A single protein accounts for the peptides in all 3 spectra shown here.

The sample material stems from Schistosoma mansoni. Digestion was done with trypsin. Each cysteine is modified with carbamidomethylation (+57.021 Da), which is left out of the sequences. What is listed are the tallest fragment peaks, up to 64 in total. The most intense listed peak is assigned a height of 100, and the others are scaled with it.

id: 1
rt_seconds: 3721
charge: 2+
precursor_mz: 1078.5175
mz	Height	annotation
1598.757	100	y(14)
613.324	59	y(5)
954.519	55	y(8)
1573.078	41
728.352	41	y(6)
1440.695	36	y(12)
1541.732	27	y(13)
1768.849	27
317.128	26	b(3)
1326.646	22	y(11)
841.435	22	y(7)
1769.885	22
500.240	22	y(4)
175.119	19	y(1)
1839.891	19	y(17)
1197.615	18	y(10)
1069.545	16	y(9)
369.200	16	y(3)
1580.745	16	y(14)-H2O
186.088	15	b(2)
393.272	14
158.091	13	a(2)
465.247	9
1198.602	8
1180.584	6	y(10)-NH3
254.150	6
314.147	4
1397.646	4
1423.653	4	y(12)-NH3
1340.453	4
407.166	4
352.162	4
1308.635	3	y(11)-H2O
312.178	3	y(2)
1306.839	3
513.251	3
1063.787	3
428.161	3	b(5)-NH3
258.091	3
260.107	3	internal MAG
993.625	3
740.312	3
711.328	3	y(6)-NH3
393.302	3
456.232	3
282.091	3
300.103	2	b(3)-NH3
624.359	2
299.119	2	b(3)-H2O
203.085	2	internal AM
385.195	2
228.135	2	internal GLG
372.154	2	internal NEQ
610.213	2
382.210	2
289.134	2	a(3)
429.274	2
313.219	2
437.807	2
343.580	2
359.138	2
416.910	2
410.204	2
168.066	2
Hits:
1. NAMAGLGTNEQDLIDIMGHR, secure

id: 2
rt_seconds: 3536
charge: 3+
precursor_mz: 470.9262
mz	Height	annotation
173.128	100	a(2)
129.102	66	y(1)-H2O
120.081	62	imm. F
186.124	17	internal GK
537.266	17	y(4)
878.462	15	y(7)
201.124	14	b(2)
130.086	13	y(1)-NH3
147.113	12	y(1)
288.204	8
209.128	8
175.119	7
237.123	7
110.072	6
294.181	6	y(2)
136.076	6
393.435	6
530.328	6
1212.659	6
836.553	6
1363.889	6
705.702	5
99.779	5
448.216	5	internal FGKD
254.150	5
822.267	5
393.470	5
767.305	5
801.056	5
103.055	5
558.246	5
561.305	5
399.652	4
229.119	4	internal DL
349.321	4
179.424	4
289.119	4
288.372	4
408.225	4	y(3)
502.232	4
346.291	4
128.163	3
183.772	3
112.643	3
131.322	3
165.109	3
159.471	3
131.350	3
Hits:
1. SLFGKDLIENFK, secure

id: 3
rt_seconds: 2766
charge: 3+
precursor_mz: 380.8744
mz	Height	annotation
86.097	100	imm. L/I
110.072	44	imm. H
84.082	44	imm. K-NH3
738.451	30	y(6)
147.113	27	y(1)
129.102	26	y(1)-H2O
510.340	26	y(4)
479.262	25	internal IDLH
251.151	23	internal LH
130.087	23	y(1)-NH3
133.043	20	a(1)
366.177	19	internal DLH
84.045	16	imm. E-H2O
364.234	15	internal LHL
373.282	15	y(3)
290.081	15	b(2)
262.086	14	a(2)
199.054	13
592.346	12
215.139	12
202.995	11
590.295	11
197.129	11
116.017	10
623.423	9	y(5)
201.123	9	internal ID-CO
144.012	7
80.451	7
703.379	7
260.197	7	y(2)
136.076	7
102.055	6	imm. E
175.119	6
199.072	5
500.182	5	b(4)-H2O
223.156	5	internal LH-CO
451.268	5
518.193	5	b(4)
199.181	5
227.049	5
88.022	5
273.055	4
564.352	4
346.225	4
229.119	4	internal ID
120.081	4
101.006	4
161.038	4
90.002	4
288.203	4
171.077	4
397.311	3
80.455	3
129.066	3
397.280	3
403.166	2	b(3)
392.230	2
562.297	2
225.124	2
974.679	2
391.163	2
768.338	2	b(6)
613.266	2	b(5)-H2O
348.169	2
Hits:
1. CEIDLHLIK, secure

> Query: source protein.
Annexin (G4VI62).

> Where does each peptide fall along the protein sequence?
NAMAGLGTNEQDLIDIMGHR (37-56), SLFGKDLIENFK (70-81), CEIDLHLIK (288-296).

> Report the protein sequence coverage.
The coverage comes to 41 of 331 residues, or 12%.